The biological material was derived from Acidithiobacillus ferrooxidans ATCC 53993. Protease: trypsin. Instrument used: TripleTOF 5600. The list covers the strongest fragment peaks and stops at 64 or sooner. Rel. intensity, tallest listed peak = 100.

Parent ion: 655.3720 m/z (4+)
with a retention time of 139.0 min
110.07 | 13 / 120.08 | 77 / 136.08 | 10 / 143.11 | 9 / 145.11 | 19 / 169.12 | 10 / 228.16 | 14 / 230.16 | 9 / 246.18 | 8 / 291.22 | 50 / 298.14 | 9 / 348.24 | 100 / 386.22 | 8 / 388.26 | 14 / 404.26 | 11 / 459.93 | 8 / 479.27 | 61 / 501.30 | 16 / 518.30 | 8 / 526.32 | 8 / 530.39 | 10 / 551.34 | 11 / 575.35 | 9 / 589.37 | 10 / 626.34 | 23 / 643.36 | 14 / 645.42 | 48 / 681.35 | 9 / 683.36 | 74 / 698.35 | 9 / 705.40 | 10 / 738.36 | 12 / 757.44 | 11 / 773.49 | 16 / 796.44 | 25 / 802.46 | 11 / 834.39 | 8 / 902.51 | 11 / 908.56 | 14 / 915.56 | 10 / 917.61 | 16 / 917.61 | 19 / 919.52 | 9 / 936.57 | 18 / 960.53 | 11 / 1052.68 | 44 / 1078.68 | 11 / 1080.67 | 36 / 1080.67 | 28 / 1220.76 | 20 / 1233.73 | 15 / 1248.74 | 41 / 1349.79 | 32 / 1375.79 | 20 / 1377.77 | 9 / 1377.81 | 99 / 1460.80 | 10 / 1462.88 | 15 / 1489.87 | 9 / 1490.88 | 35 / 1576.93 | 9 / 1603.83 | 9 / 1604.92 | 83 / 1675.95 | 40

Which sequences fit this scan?
(itraq4)-LK(itraq4)DK(itraq4)YPAEINAFLGFMGK(itraq4) [99%]

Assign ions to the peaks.
291.22,y1 +K(itraq4)
348.24,y2 +G
479.27,y3 +M
626.34,y4 +F
683.36,y5 +G
796.44,y6 +L
530.39,b2 +(itraq4)-LK(itraq4)
645.42,b3 +D
917.61,b4 +K(itraq4)
1080.67,b5 +Y
589.37,b6^2 +P
1248.74,b7 +A
1377.81,b8 +E
459.93,b8^3
1490.88,b9 +I
1604.92,b10 +N
1675.95,b11 +A
1052.68,a5
1220.76,a7
1576.93,a10
120.08,Imm-F
136.08,Imm-Y